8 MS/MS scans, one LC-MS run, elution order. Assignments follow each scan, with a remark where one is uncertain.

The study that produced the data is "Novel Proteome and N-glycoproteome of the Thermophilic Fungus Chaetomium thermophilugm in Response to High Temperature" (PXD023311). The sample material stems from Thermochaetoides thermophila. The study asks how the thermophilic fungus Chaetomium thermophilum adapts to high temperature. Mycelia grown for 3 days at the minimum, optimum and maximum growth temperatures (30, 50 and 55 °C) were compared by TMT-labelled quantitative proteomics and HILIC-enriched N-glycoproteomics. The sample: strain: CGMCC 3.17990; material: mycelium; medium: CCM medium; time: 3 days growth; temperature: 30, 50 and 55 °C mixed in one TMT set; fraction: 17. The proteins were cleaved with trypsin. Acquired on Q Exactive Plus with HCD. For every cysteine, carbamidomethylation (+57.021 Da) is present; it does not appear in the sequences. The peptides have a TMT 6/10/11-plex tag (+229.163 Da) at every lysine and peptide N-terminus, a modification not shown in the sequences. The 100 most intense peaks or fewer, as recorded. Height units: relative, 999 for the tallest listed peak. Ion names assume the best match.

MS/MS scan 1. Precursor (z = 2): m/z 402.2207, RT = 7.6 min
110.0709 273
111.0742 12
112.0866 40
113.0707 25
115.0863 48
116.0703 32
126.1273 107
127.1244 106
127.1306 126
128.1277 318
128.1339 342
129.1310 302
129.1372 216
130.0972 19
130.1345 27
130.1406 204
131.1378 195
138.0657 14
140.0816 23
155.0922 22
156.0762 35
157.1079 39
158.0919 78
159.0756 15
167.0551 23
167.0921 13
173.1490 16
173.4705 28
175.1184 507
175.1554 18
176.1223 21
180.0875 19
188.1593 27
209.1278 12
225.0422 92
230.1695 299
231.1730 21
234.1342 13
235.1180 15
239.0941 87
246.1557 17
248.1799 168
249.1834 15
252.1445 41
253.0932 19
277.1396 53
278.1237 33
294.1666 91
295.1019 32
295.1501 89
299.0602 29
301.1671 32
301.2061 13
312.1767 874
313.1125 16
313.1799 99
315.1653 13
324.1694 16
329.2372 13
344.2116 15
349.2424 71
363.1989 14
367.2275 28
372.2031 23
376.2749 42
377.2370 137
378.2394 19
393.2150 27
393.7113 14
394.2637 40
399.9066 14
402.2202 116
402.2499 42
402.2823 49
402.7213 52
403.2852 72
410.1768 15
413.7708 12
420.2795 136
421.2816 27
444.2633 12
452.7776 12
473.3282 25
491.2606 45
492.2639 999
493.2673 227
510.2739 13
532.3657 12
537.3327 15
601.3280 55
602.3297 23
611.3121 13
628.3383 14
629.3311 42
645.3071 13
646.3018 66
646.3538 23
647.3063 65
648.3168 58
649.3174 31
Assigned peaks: no ion series assigned
Match: no peptide assigned

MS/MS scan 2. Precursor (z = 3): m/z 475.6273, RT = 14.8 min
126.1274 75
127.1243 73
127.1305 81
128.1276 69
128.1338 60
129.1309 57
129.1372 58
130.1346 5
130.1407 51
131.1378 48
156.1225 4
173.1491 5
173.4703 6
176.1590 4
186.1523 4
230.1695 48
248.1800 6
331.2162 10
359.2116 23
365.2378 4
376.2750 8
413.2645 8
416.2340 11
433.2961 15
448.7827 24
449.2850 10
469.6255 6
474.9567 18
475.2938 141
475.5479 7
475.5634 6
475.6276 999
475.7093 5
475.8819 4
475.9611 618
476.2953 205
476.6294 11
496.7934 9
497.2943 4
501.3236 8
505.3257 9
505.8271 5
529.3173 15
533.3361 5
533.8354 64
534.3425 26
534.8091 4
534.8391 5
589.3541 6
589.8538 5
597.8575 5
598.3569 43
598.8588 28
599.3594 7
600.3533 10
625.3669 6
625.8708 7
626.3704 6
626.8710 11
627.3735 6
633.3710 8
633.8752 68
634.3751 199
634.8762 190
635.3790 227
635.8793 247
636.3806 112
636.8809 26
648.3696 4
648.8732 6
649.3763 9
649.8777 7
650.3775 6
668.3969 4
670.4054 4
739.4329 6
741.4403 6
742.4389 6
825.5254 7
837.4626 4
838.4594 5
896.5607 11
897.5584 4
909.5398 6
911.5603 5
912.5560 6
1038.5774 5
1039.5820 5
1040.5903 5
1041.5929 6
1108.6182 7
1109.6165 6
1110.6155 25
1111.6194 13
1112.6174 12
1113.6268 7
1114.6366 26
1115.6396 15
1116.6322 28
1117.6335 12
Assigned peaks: no ion series assigned
Match: not identified

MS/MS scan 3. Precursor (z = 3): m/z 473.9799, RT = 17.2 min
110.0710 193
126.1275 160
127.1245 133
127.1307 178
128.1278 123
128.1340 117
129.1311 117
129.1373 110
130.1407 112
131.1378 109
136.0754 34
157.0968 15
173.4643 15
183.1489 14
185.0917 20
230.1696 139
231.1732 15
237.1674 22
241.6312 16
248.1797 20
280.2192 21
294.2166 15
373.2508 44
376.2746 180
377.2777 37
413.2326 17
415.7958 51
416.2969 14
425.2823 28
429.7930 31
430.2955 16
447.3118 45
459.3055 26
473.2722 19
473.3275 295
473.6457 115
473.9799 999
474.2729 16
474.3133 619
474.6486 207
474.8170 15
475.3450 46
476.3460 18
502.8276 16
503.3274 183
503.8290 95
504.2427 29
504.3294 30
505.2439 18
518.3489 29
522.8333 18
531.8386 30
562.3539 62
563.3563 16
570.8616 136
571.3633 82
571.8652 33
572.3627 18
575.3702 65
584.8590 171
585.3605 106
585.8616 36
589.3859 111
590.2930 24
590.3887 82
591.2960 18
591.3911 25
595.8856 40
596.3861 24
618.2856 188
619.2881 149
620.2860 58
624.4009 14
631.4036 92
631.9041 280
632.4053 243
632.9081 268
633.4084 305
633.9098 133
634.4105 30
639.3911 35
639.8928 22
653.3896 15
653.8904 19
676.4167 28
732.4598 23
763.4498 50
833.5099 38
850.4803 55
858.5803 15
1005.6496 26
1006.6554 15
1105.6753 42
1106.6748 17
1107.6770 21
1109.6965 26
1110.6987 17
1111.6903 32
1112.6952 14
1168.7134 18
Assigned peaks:
- 126.1275: reporter
- 127.1245: reporter
- 127.1307: reporter
- 128.1278: reporter
- 128.1340: reporter
- 129.1311: reporter
- 129.1373: reporter
- 130.1407: reporter
- 131.1378: reporter
- 230.1696: whole tag
- 231.1732: whole tag 13C
- 294.2166: b1++
- 376.2746: y1+
- 377.2777: y1+ 13C
- 447.3118: y2+
- 473.9799: precursor+++
- 474.3133: precursor+++ 13C
- 474.6486: precursor+++ 13C2
- 518.3489: y3+
- 522.8333: b6++
- 833.5099: y6+
Match: KIAMAAK
Match probability: 30%
Alternative assignments: other (confidence 70%)

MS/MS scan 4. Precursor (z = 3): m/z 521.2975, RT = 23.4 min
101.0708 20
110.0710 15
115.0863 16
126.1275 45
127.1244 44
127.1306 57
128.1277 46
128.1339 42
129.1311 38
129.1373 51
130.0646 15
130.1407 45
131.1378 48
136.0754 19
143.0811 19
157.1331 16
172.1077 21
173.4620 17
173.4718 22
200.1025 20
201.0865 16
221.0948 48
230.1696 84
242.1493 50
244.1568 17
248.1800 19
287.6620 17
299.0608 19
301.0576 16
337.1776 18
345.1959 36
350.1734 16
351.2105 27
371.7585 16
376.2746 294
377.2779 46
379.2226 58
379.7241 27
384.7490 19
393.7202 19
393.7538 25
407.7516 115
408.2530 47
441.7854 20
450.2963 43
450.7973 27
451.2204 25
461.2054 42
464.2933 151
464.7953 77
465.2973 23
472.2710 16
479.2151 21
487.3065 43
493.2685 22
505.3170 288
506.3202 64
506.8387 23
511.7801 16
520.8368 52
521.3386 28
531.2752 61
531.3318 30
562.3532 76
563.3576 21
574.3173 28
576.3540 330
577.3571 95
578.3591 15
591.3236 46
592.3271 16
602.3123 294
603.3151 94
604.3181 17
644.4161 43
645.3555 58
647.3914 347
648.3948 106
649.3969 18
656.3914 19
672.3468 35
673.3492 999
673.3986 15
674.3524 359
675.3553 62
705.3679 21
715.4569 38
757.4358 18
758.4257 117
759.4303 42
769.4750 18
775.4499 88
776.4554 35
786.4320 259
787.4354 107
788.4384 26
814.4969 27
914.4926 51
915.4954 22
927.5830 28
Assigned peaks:
- 101.0708: imm. Q
- 115.0863: int AA-CO
- 126.1275: reporter
- 127.1244: reporter
- 127.1306: reporter
- 128.1277: reporter
- 128.1339: reporter
- 129.1311: reporter
- 129.1373: reporter
- 130.1407: reporter
- 131.1378: reporter
- 143.0811: int AA
- 172.1077: int QA-CO
- 200.1025: int QA
- 201.0865: int AE
- 230.1696: whole tag
- 242.1493: int IQ
- 244.1568: y2-H2O++
- 345.1959: b1+
- 376.2746: y1+
- 377.2779: y1+ 13C
- 379.2226: y5-H2O++
- 379.7241: y5-H2O++ 13C
- 487.3065: y2-H2O+
- 505.3170: y2+
- 506.3202: y2+ 13C
- 531.2752: b2+
- 574.3173: a3+
- 576.3540: y3+
- 577.3571: y3+ 13C
- 578.3591: y3+ 13C2
- 602.3123: b3+
- 603.3151: b3+ 13C
- 604.3181: b3+ 13C2
- 645.3555: a4+
- 647.3914: y4+
- 648.3948: y4+ 13C
- 649.3969: y4+ 13C2
- 673.3492: b4+
- 674.3524: b4+ 13C
- 675.3553: b4+ 13C2
- 757.4358: y5-H2O+
- 758.4257: y5-NH3+
- 759.4303: y5-NH3+ 13C
- 775.4499: y5+
- 776.4554: y5+ 13C
- 786.4320: b5+
- 787.4354: b5+ 13C
- 788.4384: b5+ 13C2
- 914.4926: b6+
- 915.4954: b6+ 13C
Match: DWAAIQAAEK selected as M+1
Match probability: 90%

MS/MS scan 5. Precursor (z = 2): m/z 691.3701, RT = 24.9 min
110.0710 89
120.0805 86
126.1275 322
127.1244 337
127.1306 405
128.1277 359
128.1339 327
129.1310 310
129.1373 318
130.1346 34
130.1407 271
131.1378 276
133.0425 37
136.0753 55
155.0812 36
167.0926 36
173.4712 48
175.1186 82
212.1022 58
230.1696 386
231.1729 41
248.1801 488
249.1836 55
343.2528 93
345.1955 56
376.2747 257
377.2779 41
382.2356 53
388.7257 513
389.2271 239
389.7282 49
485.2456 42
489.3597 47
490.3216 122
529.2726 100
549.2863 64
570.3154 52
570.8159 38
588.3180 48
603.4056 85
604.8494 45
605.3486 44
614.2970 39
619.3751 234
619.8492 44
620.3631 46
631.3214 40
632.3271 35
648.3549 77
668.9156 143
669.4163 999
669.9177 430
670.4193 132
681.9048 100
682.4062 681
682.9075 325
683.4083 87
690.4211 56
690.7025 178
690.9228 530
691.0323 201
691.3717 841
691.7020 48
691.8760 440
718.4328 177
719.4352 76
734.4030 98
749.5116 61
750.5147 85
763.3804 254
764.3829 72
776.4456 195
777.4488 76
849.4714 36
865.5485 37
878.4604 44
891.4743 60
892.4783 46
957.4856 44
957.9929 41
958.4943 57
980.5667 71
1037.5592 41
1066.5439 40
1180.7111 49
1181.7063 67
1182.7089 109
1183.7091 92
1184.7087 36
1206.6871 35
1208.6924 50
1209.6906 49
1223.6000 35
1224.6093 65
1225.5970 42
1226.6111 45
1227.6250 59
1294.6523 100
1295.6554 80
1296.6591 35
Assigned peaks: no ion series assigned
Match: unknown

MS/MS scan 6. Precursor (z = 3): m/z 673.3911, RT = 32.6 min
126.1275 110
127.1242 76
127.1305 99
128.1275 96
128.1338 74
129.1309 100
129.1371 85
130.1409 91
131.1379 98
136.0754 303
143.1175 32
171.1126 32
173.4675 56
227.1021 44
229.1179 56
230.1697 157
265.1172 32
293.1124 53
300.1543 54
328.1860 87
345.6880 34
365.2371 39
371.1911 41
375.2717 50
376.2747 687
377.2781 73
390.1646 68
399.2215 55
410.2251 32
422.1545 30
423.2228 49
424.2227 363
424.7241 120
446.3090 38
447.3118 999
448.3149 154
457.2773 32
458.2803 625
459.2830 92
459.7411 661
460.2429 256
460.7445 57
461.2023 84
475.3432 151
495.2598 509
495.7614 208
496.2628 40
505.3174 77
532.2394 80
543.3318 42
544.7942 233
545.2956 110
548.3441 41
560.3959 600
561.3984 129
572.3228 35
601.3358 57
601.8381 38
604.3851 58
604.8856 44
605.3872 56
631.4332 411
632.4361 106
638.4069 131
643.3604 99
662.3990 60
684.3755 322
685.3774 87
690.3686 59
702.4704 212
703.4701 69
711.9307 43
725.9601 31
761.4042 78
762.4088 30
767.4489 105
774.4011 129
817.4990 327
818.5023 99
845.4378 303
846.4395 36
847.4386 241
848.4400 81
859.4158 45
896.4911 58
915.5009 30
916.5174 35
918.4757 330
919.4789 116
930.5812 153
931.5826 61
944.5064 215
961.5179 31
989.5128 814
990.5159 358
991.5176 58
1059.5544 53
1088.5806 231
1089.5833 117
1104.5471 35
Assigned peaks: no ion series assigned
Match: none found

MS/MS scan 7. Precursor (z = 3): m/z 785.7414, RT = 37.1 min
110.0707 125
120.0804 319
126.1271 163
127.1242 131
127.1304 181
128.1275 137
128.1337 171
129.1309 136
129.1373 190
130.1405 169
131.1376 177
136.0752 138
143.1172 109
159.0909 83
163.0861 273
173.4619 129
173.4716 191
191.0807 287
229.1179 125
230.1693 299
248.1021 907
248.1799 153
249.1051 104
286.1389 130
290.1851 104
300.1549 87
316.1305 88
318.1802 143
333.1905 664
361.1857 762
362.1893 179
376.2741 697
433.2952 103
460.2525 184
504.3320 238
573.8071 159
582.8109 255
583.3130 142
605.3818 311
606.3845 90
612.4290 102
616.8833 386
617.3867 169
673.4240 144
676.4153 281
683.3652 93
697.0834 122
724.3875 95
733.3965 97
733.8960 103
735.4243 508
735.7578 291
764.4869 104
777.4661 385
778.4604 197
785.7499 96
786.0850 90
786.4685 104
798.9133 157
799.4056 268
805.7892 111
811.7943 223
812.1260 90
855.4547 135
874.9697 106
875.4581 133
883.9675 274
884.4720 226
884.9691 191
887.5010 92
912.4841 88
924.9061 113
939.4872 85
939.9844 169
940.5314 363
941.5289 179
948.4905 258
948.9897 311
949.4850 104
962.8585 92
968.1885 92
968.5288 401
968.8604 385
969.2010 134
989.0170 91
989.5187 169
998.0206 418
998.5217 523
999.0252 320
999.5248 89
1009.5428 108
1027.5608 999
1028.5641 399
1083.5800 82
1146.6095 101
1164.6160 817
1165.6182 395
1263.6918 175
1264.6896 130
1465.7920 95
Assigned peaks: no ion series assigned
Match: not identified

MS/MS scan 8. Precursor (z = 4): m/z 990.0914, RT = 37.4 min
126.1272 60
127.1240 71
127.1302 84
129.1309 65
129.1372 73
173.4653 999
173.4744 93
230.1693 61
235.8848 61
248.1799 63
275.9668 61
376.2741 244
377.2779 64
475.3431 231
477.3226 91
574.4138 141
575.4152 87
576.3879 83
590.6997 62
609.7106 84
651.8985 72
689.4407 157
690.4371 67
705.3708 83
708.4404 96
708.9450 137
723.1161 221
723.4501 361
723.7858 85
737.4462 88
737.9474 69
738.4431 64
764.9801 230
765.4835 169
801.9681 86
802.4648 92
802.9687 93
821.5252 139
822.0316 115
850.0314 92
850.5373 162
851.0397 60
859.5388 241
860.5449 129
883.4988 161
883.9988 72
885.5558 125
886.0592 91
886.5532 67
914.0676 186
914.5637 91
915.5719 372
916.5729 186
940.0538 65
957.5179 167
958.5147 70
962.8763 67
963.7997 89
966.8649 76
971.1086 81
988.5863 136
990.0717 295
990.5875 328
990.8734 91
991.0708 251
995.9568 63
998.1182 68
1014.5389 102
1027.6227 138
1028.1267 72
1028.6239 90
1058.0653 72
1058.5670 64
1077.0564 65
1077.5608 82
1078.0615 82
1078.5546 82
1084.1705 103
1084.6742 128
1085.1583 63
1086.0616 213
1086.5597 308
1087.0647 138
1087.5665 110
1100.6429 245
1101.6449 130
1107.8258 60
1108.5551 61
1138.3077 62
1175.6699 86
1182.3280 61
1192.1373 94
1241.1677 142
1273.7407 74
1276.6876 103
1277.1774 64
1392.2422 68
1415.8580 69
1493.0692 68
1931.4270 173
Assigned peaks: no ion series assigned
Match: not identified